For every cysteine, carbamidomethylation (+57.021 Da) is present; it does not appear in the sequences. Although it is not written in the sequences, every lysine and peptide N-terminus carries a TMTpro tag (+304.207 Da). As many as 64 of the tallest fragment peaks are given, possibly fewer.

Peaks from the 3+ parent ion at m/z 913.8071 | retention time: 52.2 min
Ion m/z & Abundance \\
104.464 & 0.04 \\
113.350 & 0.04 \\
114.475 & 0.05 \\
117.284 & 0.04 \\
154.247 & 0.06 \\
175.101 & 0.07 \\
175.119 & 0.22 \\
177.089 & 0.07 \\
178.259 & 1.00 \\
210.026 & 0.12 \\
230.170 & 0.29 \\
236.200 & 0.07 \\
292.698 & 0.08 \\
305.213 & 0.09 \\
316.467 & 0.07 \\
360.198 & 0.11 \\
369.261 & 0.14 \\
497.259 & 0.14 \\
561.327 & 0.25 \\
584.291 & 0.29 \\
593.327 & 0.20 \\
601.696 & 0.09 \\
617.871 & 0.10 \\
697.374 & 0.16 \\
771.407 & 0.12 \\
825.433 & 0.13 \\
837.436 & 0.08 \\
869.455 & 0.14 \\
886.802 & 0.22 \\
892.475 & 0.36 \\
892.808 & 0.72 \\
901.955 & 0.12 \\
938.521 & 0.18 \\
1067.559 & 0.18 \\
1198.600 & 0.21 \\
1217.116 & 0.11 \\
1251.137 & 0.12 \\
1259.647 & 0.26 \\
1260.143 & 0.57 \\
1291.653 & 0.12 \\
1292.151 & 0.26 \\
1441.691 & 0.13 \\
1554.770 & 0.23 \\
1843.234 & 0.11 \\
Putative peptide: KM(+15.99)EGDLNEMEIQLSHANR
Probability: 99%
PTMs: oxidation on M2
Chemical formula: C102[13C]14H193N29[15N]4O38S2
Share of listed intensity explained: 45%
Bonds covered: 12 of 17
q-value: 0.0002
Neutral mass: 2738.399 Da
Peak assignments: parent-CH4SO^3+ 13C at 892.81, parent-CH4SO^3+ at 892.48, y5 at 584.29, y13 at 1554.77, y1 at 175.12, y10 at 1198.60, b5^2+ at 593.33, y9 at 1067.56, y8 at 938.52, y6 at 697.37, b1^2+ at 369.26, y4 at 497.26, y12 at 1441.69, y7 at 825.43, b8^2+ at 771.41, b16-H2O^2+ at 1217.12, y3 at 360.20, tag ion at 305.21

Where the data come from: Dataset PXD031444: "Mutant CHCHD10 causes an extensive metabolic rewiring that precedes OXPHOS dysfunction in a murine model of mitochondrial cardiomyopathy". Sample: Mus musculus. Digestion: trypsin. Instrument: Orbitrap Fusion Lumos; fragmentation: HCD.